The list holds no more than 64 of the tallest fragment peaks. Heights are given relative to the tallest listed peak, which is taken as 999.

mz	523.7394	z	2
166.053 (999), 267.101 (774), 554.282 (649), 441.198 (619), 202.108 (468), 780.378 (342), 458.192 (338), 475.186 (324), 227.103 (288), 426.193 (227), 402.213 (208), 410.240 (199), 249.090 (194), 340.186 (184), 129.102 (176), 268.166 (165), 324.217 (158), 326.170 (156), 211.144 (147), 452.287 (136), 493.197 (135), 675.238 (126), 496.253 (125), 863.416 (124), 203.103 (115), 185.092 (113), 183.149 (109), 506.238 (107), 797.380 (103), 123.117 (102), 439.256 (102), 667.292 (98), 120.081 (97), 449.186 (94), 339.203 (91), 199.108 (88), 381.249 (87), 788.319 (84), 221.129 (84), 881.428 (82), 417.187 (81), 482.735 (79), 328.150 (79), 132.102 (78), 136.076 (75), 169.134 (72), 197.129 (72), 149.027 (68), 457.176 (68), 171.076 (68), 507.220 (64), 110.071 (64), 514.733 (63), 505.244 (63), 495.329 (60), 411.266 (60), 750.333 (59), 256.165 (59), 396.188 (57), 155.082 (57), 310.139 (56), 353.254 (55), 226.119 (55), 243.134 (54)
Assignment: LPEVDPETM(+15.99)
How sure: very strong, 99%
Modified residues: oxidation on M9 | Theoretical neutral mass: 1045.4638 Da | Precursor mass error: +0.4 ppm | Matched intensity: 55% | Cleavages seen: 6 of 8 | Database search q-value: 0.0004 | Protein match: Dihydropyrimidine dehydrogenase [NADP(+)] (DPYD, Q12882) | Position in protein: 461-469 | Observed mass: 1045.464 Da
Interpreted peaks: 166.053 = y1; 267.101 = y2; 493.197 = y4; 211.144 = b2; 340.186 = b3; 439.256 = b4; 554.282 = b5; 780.378 = b7; 881.428 = b8; 203.103 = y2-CH4SO; 249.090 = y2-H2O; 475.186 = y4-H2O; 863.416 = b8-H2O; 183.149 = a2; 514.733 = parent-H2O++; 199.108 = int. PE-CO; 227.103 = int. PE; 310.139 = int. PET-H2O; 326.170 = int. PEV; 328.150 = int. PET; 441.198 = int. PEVD; 667.292 = int. PEVDPE

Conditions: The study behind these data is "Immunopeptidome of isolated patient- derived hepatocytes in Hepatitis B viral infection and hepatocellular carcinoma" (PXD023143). Biological source: Homo sapiens. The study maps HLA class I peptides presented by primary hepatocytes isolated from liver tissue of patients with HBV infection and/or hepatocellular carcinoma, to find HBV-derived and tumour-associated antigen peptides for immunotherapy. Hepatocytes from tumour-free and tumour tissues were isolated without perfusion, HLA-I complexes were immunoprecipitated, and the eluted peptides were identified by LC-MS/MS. Sample details: extract: HLA-I bound peptides (immunoprecipitation). Was there a digestion step? No, the peptides were measured without protease treatment. Which instrument and fragmentation? Orbitrap Fusion Lumos and HCD.